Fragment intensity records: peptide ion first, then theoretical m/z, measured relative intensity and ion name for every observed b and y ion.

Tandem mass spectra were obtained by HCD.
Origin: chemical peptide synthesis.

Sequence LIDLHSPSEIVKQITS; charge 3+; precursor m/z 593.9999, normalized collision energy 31
* 106.050 -> 92 "y1"
* 207.098 -> 100 "y2"
* 227.175 -> 61 "b2"
* 340.192 -> 7 "b6++"
* 448.240 -> 13 "y4"
* 496.756 -> 29 "b9++"
* 551.311 -> 9 "y10++"
* 576.335 -> 73 "y5"
* 592.345 -> 35 "b5"
* 663.357 -> 20 "y12++"
* 675.404 -> 87 "y6"
* 679.377 -> 52 "b6"
* 719.899 -> 14 "y13++"
* 730.909 -> 91 "b13++"
* 777.412 -> 57 "y14++"
* 787.451 -> 35 "b14++"
* 788.488 -> 25 "y7"
* 833.954 -> 16 "y15++"
* 837.975 -> 10 "b15++"
* 863.462 -> 24 "b8"
* 992.505 -> 92 "b9"
* 1101.615 -> 19 "y10"
* 1105.589 -> 36 "b10"
* 1188.647 -> 9 "y11"
* 1204.657 -> 52 "b11"
* 1332.752 -> 13 "b12"

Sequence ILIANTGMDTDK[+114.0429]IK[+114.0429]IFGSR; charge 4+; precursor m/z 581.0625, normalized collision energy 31
* 175.119 -> 10 "y1"
* 227.175 -> 88 "b2"
* 233.624 -> 2 "y4++"
* 262.151 -> 7 "y2"
* 319.172 -> 45 "y3"
* 340.259 -> 12 "b3"
* 411.235 -> 21 "y6++"
* 411.297 -> 5 "b4"
* 466.241 -> 100 "y4"
* 467.777 -> 10 "y7++"
* 525.340 -> 4 "b5"
* 579.325 -> 73 "y5"
* 588.846 -> 18 "y8++"
* 599.637 -> 4 "y14+++"
* 626.387 -> 2 "b6"
* 637.651 -> 4 "y15+++"
* 646.359 -> 15 "y9++"
* 661.330 -> 6 "y16+++"
* 683.409 -> 6 "b7"
* 696.883 -> 28 "y10++"
* 699.025 -> 6 "y17+++"
* 754.397 -> 43 "y11++"
* 814.449 -> 6 "b8"
* 819.917 -> 21 "y12++"
* 821.463 -> 51 "y6"
* 848.428 -> 47 "y13++"
* 898.952 -> 32 "y14++"
* 928.501 -> 7 "b15++"
* 929.476 -> 8 "b9"
* 934.547 -> 17 "y7"
* 955.973 -> 32 "y15++"
* 991.492 -> 32 "y16++"
* 1176.685 -> 3 "y8"

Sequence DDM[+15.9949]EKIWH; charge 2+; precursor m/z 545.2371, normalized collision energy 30
* 156.077 -> 100 "y1"
* 231.061 -> 9 "b2"
* 342.156 -> 28 "y2"
* 378.097 -> 13 "b3"
* 430.210 -> 37 "y6++"
* 455.240 -> 17 "y3"
* 487.724 -> 28 "y7++"
* 507.139 -> 10 "b4"
* 583.335 -> 17 "y4"
* 635.234 -> 5 "b5"
* 712.378 -> 16 "y5"
* 748.318 -> 19 "b6"
* 859.413 -> 4 "y6"
* 934.398 -> 18 "b7"

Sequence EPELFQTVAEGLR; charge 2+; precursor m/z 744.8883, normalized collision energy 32
* 175.119 -> 10 "y1"
* 227.103 -> 10 "b2"
* 288.203 -> 2 "y2"
* 345.224 -> 26 "y3"
* 356.145 -> 8 "b3"
* 469.229 -> 6 "b4"
* 474.267 -> 13 "y4"
* 545.304 -> 43 "y5"
* 616.298 -> 3 "b5"
* 644.373 -> 33 "y6"
* 680.367 -> 6 "y12++"
* 745.420 -> 85 "y7"
* 873.479 -> 100 "y8"
* 1020.547 -> 94 "y9"
* 1133.631 -> 21 "y10"
* 1262.674 -> 12 "y11"

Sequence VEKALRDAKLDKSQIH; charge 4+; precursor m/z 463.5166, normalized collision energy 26
* 156.077 -> 28 "y1"
* 229.118 -> 16 "b2"
* 306.677 -> 4 "y5++"
* 413.907 -> 8 "b11+++"
* 456.605 -> 12 "b12+++"
* 484.251 -> 8 "y4"
* 498.951 -> 16 "y13+++"
* 506.301 -> 8 "b9++"
* 520.298 -> 8 "y9++"
* 541.649 -> 100 "y14+++"
* 565.997 -> 8 "b15+++"
* 584.664 -> 80 "y15+++"
* 612.346 -> 4 "y5"
* 620.356 -> 4 "b11++"

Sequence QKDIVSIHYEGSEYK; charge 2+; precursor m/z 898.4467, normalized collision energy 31
* 147.113 -> 13 "y1"
* 257.161 -> 11 "b2"
* 310.176 -> 43 "y2"
* 372.188 -> 12 "b3"
* 583.272 -> 16 "y5"
* 712.315 -> 16 "y6"
* 770.370 -> 12 "y13++"
* 825.394 -> 12 "b14++"
* 875.378 -> 52 "y7"
* 1012.437 -> 100 "y8"
* 1125.521 -> 32 "y9"
* 1212.553 -> 100 "y10"
* 1311.622 -> 58 "y11"
* 1424.706 -> 13 "y12"
* 1539.733 -> 41 "y13"

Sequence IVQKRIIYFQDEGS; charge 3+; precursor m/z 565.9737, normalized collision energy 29
* 106.050 -> 49 "y1"
* 163.071 -> 45 "y2"
* 213.160 -> 26 "b2"
* 341.218 -> 3 "b3"
* 426.295 -> 3 "b7++"
* 507.827 -> 14 "b8++"
* 581.361 -> 15 "b9++"
* 645.390 -> 18 "b10++"
* 702.904 -> 100 "b11++"
* 738.498 -> 5 "b6"
* 767.425 -> 20 "b12++"
* 795.936 -> 12 "b13++"
* 851.583 -> 12 "b7"
* 1014.646 -> 11 "b8"
* 1161.714 -> 9 "b9"

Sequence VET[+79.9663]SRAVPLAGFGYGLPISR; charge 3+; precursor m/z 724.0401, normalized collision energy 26
* 175.119 -> 2 "y1"
* 229.118 -> 3 "b2"
* 236.648 -> 5 "y4++"
* 262.151 -> 4 "y2"
* 375.235 -> 1 "y3"
* 403.232 -> 5 "y7++"
* 412.189 -> 4 "b7++"
* 431.743 -> 1 "y8++"
* 460.716 -> 11 "b8++"
* 472.288 -> 85 "y4"
* 505.277 -> 7 "y9++"
* 517.258 -> 14 "b9++"
* 533.788 -> 3 "y10++"
* 552.776 -> 20 "b10++"
* 569.306 -> 3 "y11++"
* 581.287 -> 35 "b11++"
* 585.372 -> 16 "y5"
* 642.393 -> 97 "y6"
* 654.821 -> 14 "b12++"
* 674.375 -> 27 "y13++"
* 683.332 -> 29 "b13++"
* 764.863 -> 10 "b14++"
* 793.374 -> 15 "b15++"
* 805.457 -> 42 "y7"
* 823.371 -> 59 "b7"
* 849.916 -> 7 "b16++"
* 862.478 -> 100 "y8"
* 880.994 -> 3 "y17++"
* 971.501 -> 2 "y18++"
* 1009.547 -> 13 "y9"
* 1033.508 -> 15 "b9"
* 1066.568 -> 26 "y10"
* 1104.545 -> 16 "b10"
* 1137.605 -> 10 "y11"
* 1161.566 -> 30 "b11"
* 1308.635 -> 4 "b12"
* 1365.656 -> 7 "b13"

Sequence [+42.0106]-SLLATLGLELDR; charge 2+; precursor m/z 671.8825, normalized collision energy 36
* 175.119 -> 35 "y1"
* 243.134 -> 41 "b2"
* 290.146 -> 5 "y2"
* 356.218 -> 94 "b3"
* 403.230 -> 16 "y3"
* 427.255 -> 29 "b4"
* 528.303 -> 8 "b5"
* 532.273 -> 15 "y4"
* 645.357 -> 15 "y5"
* 698.408 -> 4 "b7"
* 702.378 -> 100 "y6"
* 815.462 -> 34 "y7"
* 916.510 -> 59 "y8"
* 987.547 -> 58 "y9"
* 1100.631 -> 8 "y10"